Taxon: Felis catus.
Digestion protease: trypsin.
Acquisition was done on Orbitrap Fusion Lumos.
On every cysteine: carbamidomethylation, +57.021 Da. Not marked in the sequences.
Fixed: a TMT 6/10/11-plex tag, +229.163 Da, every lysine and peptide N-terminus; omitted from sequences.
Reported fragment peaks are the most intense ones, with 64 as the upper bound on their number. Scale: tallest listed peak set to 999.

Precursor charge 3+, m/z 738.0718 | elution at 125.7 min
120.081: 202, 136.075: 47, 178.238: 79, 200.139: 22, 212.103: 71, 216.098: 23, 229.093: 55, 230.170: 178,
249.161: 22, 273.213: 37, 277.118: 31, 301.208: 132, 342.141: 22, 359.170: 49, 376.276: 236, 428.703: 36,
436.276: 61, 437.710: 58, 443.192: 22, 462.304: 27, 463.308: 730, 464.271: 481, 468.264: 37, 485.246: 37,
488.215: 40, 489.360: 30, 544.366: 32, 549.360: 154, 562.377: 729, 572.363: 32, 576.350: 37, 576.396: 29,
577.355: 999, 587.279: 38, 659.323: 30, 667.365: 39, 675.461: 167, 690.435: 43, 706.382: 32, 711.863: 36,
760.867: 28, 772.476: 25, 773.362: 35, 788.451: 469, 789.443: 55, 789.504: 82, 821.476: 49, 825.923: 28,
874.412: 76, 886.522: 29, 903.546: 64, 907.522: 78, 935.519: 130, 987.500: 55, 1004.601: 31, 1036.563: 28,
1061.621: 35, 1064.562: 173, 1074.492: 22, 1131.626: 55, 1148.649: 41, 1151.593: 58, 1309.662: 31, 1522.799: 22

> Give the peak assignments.
376.276: y1+ +K
463.308: y2+ +S
562.377: y3+ +V
675.461: y4+ +L
789.504: y5+ +N
903.546: y6+ +N
1004.601: y7+ +T
1061.621: y8+ +G
1148.649: y9+ +S
301.208: b1+ +A
464.271: b2+ +Y
577.355: b3+ +I
788.451: b5+ +PN
935.519: b6+ +F
1064.562: b7+ +E
1151.593: b8+ +S
1309.662: b10+ +GT
544.366: y3-H2O+
772.476: y5-NH3+
886.522: y6-NH3+
1131.626: y9-NH3+
273.213: a1+
436.276: a2+
549.360: a3+
907.522: a6+
1036.563: a7+
212.103: int PN
216.098: int TN
229.093: int NN
277.118: int FE
359.170: int PNF
488.215: int PNFE
120.081: Imm-F
136.075: Imm-Y
230.170: whole tag

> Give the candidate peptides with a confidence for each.
AYIPNFESGTNNLVSK (confident, 99%)

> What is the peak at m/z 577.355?
The m/z 577.355 peak is b3+, meaning the first 3 residues (AYI), charge 1+.

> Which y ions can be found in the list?
y1, y2, y3, y4, y5, y6, y7, y8 and y9.

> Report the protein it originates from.
EGF-like domain-containing protein (LRP2, A0ABI8A380), residues 4116 to 4131.

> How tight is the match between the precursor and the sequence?
Calculation gives m/z 738.0720, hence an error of -0.3 ppm.